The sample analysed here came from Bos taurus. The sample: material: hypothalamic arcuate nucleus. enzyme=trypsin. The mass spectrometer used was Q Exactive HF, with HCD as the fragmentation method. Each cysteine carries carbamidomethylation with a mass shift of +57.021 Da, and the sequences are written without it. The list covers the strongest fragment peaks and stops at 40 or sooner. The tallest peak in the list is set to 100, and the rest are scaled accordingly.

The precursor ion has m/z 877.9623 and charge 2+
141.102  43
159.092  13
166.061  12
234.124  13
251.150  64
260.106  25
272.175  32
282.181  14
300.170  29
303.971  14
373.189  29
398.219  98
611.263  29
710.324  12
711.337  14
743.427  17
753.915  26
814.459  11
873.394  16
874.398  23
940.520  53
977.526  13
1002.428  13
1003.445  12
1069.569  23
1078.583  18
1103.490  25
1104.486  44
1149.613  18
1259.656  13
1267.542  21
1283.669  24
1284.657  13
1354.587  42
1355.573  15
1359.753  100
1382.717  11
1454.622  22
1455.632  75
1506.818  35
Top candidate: VCLVDVEPDALQQLR (prob. 90%)
Backbone bonds with an ion: 5 of 14 | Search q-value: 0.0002 | Residues the ladder does not order: V1-C2, D5-V6, P8-R15
Marked peaks: 940.52: y8; 1069.57: y9; 1283.67: y11; 1382.72: y12; 260.11: b2; 373.19: b3
Likely also present: IWTSYTEYVFCRE/2 at m/z 877.40, with 300.17: b2; 611.26: y4; 710.32: y5; 873.39: y6; 1002.43: y7; 1454.62: y11